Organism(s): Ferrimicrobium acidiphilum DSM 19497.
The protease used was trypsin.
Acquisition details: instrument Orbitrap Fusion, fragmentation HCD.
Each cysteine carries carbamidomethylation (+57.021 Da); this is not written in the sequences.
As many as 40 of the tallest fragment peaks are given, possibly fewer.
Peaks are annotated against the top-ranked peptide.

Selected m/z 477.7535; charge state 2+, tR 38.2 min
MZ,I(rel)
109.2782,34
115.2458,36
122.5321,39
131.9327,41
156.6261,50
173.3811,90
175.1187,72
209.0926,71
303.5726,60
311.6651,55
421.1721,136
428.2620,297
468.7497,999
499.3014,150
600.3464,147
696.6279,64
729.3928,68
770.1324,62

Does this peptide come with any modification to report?
No reportable modification.

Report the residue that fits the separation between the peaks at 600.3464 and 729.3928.
The distance between the peaks is 129.0464, which fits the residue mass of glutamate (E), 129.0426.

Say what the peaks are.
175.12,y1
428.26,y4
499.30,y5
600.35,y6
729.39,y7
209.09,b2-NH3
468.75,precursor-H2O++

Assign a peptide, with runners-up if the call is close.
QPETAGPVR, high

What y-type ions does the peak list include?
y1, y4, y5, y6 and y7.

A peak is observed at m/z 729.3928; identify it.
That's y7 at m/z 729.3928, in other words the last 7 residues (ETAGPVR), charge 1+.